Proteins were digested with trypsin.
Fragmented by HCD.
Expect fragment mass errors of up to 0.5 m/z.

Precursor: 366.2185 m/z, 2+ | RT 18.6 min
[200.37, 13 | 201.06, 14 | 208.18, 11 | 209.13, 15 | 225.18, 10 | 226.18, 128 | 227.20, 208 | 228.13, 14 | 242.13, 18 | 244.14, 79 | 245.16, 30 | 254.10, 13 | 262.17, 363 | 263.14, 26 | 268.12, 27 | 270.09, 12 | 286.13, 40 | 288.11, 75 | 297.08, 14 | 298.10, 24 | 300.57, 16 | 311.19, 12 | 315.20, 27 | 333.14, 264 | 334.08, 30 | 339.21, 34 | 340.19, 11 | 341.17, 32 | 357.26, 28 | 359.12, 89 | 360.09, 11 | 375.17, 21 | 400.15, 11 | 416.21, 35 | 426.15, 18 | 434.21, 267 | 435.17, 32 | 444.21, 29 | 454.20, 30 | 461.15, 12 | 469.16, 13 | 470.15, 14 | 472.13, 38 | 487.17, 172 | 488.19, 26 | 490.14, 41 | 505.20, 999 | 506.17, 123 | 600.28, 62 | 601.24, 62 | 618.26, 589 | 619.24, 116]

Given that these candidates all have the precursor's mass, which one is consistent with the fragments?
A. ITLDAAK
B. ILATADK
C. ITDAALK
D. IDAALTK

B, namely ILATADK. b and y ions matched: 1 for A, 8 for B, 2 for C and 2 for D.

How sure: near certain
Peaks accounted for: b2 227.20, y2 262.17, b3 298.10, y3-H2O 315.20, y3 333.14, parent-H2O 2+ 357.26, y4-H2O 416.21, y4 434.21, y4 M+1 435.17, y5-H2O 487.17, y5 505.20, y5 M+1 506.17, y6-H2O 600.28, y6-NH3 601.24, y6 618.26, y6 M+1 619.24